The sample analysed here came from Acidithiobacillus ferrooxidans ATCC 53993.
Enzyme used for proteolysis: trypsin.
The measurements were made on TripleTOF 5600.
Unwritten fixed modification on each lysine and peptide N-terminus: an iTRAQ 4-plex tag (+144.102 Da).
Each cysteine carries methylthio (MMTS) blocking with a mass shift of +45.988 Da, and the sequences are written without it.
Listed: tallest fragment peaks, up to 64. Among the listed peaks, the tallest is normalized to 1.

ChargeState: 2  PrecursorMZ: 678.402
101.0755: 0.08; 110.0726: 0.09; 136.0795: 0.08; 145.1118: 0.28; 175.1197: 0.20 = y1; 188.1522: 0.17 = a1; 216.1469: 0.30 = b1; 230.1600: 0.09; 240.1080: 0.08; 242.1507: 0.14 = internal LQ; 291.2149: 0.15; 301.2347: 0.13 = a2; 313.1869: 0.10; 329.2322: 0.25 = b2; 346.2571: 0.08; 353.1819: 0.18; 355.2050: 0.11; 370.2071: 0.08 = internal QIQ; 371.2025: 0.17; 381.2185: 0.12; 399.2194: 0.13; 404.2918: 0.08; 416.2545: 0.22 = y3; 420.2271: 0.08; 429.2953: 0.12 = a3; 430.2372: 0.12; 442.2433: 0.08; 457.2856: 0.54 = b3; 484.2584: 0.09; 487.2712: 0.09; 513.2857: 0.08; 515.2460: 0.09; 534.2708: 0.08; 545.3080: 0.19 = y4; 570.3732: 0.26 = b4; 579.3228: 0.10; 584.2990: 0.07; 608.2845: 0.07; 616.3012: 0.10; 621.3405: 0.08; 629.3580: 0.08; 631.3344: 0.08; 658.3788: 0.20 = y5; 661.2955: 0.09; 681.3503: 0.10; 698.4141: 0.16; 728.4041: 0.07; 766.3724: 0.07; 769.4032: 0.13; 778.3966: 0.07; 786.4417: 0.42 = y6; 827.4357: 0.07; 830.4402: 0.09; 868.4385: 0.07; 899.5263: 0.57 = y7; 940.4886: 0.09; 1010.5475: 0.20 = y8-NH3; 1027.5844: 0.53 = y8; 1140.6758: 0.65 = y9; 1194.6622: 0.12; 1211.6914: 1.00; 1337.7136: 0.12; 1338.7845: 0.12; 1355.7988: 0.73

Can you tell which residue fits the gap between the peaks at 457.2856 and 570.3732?
The gap equals 113.0876 and corresponds to leucine or isoleucine (L/I), which has a residue mass of 113.0841.

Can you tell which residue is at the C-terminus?
Arginine (R).

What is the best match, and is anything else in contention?
ALQIQLEQLR
Estimated confidence: 0.99

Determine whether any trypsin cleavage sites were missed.
Missed cleavages: none.

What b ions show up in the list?
b1, b2, b3 and b4.